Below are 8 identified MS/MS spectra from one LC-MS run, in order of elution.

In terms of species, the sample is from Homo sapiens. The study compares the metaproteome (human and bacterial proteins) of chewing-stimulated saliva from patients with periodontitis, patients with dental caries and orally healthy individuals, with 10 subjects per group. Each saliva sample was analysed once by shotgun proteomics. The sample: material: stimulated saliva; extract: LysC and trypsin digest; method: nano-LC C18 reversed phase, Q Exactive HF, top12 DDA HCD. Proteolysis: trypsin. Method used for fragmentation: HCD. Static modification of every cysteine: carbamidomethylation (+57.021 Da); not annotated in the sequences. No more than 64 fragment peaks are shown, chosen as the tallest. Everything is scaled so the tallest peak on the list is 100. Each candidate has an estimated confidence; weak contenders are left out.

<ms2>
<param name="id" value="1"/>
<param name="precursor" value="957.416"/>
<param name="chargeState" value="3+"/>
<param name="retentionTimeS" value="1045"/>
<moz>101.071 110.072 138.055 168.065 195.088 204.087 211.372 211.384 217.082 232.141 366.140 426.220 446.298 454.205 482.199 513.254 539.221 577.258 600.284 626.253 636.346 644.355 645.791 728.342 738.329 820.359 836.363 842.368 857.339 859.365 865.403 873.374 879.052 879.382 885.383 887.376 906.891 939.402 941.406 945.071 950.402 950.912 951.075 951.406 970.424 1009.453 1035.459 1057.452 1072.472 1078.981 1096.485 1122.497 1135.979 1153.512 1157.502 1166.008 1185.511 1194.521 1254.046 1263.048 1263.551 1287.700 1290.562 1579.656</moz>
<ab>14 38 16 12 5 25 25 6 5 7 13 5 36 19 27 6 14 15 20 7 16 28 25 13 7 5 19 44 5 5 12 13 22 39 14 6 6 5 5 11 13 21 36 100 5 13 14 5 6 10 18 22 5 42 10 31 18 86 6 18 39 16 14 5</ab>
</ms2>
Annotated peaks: 232.141 = y2+ +GR | 426.220 = y4+ +GH | 513.254 = y5+ +S | 600.284 = y6+ +S | 728.342 = y7+ +Q | 865.403 = y8+ +H | 1009.453 = y10+ +GS | 1096.485 = y11+ +S | 1153.512 = y12+ +G | 577.258 = y12++ | 1290.562 = y13+ +H | 645.791 = y13++ | 738.329 = y15++ +GQ | 906.891 = y18++ +SSY | 950.402 = y19++ +S | 1035.459 = y21++ +GL | 1078.981 = y22++ +S | 1122.497 = y23++ +S | 1166.008 = y24++ +S | 1194.521 = y25++ +G | 1263.048 = y26++ +H | 842.368 = y26+++ | 217.082 = b2+ +SE | 482.199 = b4+ +QH | 539.221 = b5+ +G | 626.253 = b6+ +S | 857.339 = b9+ +SSG | 970.424 = b10+ +L | 1057.452 = b11+ +S | 1579.656 = b16+ | 887.376 = b18++ +HG | 941.406 = y19-H2O++ | 1157.502 = y24-NH3++ | 1185.511 = y25-H2O++ | 1254.046 = y26-H2O++ | 454.205 = a4+ | 951.075 = precursor-H2O+++ | 951.406 = precursor-NH3+++ | 195.088 = internal HG | 101.071 = Q immonium | 110.072 = H immonium | 950.912 = y19++ M+1 | 1263.551 = y26++ M+1
Possible sequences: {"SEQHGSSSGLSSSYGQHGSGSHQSSGHGR via the M+1 peak": 0.90}

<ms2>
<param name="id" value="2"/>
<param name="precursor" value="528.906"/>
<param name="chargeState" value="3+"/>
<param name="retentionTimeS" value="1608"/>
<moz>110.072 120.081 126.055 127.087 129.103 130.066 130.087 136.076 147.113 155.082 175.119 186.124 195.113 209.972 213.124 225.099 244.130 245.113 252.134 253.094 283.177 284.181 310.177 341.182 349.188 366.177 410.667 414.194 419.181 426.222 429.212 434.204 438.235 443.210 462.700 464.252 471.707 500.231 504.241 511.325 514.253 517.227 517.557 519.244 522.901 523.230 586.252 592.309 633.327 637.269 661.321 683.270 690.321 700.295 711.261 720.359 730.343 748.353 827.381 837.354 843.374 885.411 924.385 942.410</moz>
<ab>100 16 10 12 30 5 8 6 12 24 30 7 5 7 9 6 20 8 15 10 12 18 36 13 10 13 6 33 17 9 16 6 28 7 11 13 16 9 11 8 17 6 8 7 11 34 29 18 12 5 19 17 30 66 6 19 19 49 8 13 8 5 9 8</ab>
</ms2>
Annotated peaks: 175.119 = y1+ +R | 426.222 = y3+ +NH | 586.252 = y4+ +C | 700.295 = y5+ +N | 837.354 = y6+ +H | 419.181 = y6++ | 924.385 = y7+ +S | 462.700 = y7++ | 514.253 = b4+ | 661.321 = b5+ +F | 748.353 = b6+ +S | 885.411 = b7+ +H | 443.210 = b7++ | 500.231 = b8++ +N | 637.269 = b10++ +CN | 683.270 = y5-NH3+ | 410.667 = y6-NH3++ | 730.343 = b6-H2O+ | 434.204 = b7-H2O++ | 633.327 = a5+ | 720.359 = a6+ | 522.901 = precursor-H2O+++ | 523.230 = precursor-NH3+++ | 225.099 = internal SH | 110.072 = H immonium | 120.081 = F immonium
Possible sequences: {"NRGWFSHNCNHR": 0.99}

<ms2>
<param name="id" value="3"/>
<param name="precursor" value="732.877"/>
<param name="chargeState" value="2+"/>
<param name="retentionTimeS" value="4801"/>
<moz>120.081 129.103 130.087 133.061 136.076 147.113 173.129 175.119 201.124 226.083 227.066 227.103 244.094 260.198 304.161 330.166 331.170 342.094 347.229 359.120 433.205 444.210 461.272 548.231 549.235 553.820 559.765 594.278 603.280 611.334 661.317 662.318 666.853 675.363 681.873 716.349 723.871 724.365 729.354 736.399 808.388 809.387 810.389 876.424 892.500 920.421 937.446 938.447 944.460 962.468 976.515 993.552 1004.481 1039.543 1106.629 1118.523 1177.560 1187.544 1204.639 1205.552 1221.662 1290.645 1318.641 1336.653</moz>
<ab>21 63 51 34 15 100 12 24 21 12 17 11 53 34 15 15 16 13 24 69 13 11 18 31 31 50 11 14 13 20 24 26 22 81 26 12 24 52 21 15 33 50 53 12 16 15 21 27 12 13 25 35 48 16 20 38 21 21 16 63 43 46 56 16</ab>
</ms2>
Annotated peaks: 147.113 = y1+ +K | 260.198 = y2+ +L | 347.229 = y3+ +S | 461.272 = y4+ +N | 736.399 = y6+ +FQ | 892.500 = y7+ +R | 993.552 = y8+ +T | 1106.629 = y9+ +I | 553.820 = y9++ | 1221.662 = y10+ +D | 611.334 = y10++ | 675.363 = y11++ +Q | 244.094 = b2+ +DQ | 359.120 = b3+ +D | 729.354 = b6+ +ITR | 876.424 = b7+ +F | 1004.481 = b8+ +Q | 1118.523 = b9+ +N | 559.765 = b9++ | 1205.552 = b10+ +S | 603.280 = b10++ | 1318.641 = b11+ +L | 129.103 = y1-H2O+ | 130.087 = y1-NH3+ | 976.515 = y8-NH3+ | 1204.639 = y10-NH3+ | 666.853 = y11-NH3++ | 226.083 = b2-H2O+ | 227.066 = b2-NH3+ | 342.094 = b3-NH3+ | 1187.544 = b10-H2O+ | 594.278 = b10-H2O++ | 1177.560 = a10+ | 1290.645 = a11+ | 723.871 = precursor-H2O++ | 724.365 = precursor-NH3++ | 173.129 = internal SL-CO | 201.124 = internal SL | 330.166 = internal DIT | 120.081 = F immonium
Possible sequences: {"DQDITRFQNSLK": 0.99}

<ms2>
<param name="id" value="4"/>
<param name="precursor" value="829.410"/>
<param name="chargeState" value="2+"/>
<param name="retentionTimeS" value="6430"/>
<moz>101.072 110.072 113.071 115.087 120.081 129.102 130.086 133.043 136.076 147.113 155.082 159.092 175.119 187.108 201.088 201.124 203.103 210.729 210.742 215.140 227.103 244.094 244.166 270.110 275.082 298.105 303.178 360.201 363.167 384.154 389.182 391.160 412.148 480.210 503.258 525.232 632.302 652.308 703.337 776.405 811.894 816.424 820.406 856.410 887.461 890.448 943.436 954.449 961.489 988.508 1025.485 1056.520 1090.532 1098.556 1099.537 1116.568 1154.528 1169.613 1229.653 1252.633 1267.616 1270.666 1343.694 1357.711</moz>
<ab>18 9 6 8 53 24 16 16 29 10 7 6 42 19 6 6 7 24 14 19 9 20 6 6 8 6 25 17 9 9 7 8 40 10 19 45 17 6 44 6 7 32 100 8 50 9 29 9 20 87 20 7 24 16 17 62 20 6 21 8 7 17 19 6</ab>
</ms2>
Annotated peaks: 175.119 = y1+ +R | 303.178 = y2+ +Q | 503.258 = y4+ +AE | 632.302 = y5+ +E | 703.337 = y6+ +A | 816.424 = y7+ +I | 887.461 = y8+ +A | 988.508 = y9+ +T | 1116.568 = y10+ +Q | 1229.653 = y11+ +L | 1343.694 = y12+ +N | 244.094 = b2+ +QN[+0.9840] | 1098.556 = y10-H2O+ | 1099.537 = y10-NH3+ | 298.105 = b3-NH3+ | 412.148 = b4-NH3+ | 525.232 = b5-NH3+ | 652.308 = b6-H2O+ | 101.072 = a1+ | 820.406 = precursor-H2O++ | 201.088 = internal AE
Possible sequences: {"QN[+0.9840]ANLQTAIAEAEQR": 0.95}

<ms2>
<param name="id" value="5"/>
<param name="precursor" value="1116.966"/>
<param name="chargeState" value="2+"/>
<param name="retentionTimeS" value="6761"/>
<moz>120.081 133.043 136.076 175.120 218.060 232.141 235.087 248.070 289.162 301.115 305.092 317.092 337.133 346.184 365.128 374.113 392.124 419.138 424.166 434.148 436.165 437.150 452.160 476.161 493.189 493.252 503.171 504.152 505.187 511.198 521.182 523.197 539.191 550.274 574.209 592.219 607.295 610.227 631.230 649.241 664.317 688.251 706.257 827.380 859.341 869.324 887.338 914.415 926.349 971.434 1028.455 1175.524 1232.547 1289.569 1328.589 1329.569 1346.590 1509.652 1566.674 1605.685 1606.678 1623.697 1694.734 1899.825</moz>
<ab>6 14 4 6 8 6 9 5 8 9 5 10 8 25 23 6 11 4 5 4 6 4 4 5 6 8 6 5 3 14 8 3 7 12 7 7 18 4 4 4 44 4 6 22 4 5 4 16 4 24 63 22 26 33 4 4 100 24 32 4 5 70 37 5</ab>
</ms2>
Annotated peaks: 175.120 = y1+ +R | 232.141 = y2+ +G | 289.162 = y3+ +G | 346.184 = y4+ +G | 493.252 = y5+ +F | 550.274 = y6+ +G | 607.295 = y7+ +G | 664.317 = y8+ +G | 827.380 = y9+ +Y | 914.415 = y10+ +S | 971.434 = y11+ +G | 1028.455 = y12+ +G | 1175.524 = y13+ +F | 1232.547 = y14+ +G | 1289.569 = y15+ +G | 1346.590 = y16+ +G | 1509.652 = y17+ +Y | 1566.674 = y18+ +G | 1623.697 = y19+ +G | 1694.734 = y20+ +A | 392.124 = b4+ | 539.191 = b5+ +F | 610.227 = b6+ +A | 887.338 = b9+ +GGY | 1328.589 = y16-H2O+ | 1329.569 = y16-NH3+ | 1605.685 = y19-H2O+ | 1606.678 = y19-NH3+ | 317.092 = b3-H2O+ | 374.113 = b4-H2O+ | 521.182 = b5-H2O+ | 592.219 = b6-H2O+ | 649.241 = b7-H2O+ | 706.257 = b8-H2O+ | 869.324 = b9-H2O+ | 926.349 = b10-H2O+ | 511.198 = a5+ | 859.341 = a9+ | 218.060 = internal CG | 248.070 = internal SC | 305.092 = internal SCG | 365.128 = internal CGF | 436.165 = internal CGFA | 452.160 = internal SCGF | 120.081 = F immonium | 133.043 = C(cam) immonium | 136.076 = Y immonium
Possible sequences: {"SSCGFAGGYGGGFGGSYGGGFGGGR": 0.99}

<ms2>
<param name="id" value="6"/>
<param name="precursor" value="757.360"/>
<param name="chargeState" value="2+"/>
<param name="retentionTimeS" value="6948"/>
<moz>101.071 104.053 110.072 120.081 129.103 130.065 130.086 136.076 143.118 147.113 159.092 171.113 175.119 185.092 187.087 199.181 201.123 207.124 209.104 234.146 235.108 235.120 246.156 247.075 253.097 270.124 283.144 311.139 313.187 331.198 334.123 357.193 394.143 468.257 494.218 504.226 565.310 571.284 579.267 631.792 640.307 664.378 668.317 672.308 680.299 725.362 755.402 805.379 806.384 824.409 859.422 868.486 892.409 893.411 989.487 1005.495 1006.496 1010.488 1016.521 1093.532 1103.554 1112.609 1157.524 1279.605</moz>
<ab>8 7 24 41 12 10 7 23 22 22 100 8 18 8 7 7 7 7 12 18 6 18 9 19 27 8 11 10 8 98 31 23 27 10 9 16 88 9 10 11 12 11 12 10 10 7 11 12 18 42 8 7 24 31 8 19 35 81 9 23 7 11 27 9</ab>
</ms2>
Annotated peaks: 147.113 = y1+ +K | 234.146 = y2+ +S | 331.198 = y3+ +P | 468.257 = y4+ +H | 565.310 = y5+ +P | 664.378 = y6+ +V | 824.409 = y7+ +C | 1010.488 = y8+ +W | 1157.524 = y9+ +M[+15.9949] | 579.267 = y9++ | 672.308 = y10++ +W | 171.113 = b2+ +GI | 357.193 = b3+ +W | 504.226 = b4+ +M[+15.9949] | 129.103 = y1-H2O+ | 130.086 = y1-NH3+ | 313.187 = y3-H2O+ | 1093.532 = y9-CH4SO+ | 1279.605 = y10-CH4SO+ | 640.307 = y10-CH4SO++ | 143.118 = a2+ | 725.362 = precursor-CH4SO++ | 185.092 = internal PS | 207.124 = internal PH-CO | 235.120 = internal PH | 334.123 = internal WM[+15.9949] | 494.218 = internal CVPH | 104.053 = M immonium | 110.072 = H immonium | 159.092 = W immonium
Possible sequences: {"GIWM[+15.9949]WCVPHPSK": 0.99}

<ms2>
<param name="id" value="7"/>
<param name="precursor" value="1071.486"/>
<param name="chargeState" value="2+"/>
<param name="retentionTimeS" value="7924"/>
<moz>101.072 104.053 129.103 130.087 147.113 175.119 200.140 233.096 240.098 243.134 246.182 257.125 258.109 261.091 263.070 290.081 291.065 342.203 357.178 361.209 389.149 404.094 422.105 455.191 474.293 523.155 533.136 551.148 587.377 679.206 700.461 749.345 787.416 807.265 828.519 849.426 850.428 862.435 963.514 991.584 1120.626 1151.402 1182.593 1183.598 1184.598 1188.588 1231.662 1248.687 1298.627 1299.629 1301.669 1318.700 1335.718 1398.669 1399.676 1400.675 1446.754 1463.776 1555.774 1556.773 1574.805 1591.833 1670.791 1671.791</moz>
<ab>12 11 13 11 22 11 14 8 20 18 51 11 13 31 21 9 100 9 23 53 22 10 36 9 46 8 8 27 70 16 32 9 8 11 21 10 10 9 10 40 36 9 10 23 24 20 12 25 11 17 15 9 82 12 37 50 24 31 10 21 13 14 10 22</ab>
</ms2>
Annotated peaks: 147.113 = y1+ +K | 246.182 = y2+ +V | 361.209 = y3+ +D | 474.293 = y4+ +L | 587.377 = y5+ +L | 700.461 = y6+ +I | 828.519 = y7+ +Q | 991.584 = y8+ +Y | 1120.626 = y9+ +E | 1248.687 = y10+ +Q | 1335.718 = y11+ +S | 1463.776 = y12+ +Q | 290.081 = b2+ +CE | 679.206 = b5+ +MEQ[+0.9840] | 807.265 = b6+ +Q | 1151.402 = b9+ +SQE | 129.103 = y1-H2O+ | 130.087 = y1-NH3+ | 1231.662 = y10-NH3+ | 1318.700 = y11-NH3+ | 1446.754 = y12-NH3+ | 1574.805 = y13-H2O+ | 233.096 = internal EM-CO | 258.109 = internal Q[+0.9840]Q | 261.091 = internal EM | 342.203 = internal LLD | 101.072 = Q immonium | 104.053 = M immonium
Possible sequences: {"CEMEQ[+0.9840]QSQEYQILLDVK": 0.90}

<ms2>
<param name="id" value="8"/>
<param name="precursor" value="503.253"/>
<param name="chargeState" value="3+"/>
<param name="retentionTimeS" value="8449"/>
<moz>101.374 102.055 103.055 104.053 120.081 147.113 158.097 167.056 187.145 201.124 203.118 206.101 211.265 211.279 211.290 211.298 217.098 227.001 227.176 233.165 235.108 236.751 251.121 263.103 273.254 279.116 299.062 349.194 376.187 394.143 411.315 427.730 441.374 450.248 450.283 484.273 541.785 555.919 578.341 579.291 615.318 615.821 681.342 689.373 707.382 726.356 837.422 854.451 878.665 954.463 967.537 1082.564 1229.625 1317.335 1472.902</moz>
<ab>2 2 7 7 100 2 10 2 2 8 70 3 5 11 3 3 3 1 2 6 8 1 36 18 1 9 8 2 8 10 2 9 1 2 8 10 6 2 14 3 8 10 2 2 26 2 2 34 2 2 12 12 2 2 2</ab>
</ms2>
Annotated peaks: 147.113 = y1+ +K | 450.283 = y3+ +FR | 578.341 = y4+ +Q | 707.382 = y5+ +Q[+0.9840] | 854.451 = y6+ +F | 427.730 = y6++ | 967.537 = y7+ +L | 484.273 = y7++ | 1082.564 = y8+ +D | 541.785 = y8++ | 1229.625 = y9+ +F | 615.318 = y9++ | 279.116 = b2+ +FM | 837.422 = y6-NH3+ | 251.121 = a2+ | 235.108 = internal FD-CO | 263.103 = internal FD | 376.187 = internal FDL | 394.143 = internal MFD | 104.053 = M immonium | 120.081 = F immonium | 615.821 = y9++ M+1
Possible sequences: {"FMFDLFQ[+0.9840]QFRK": 0.98}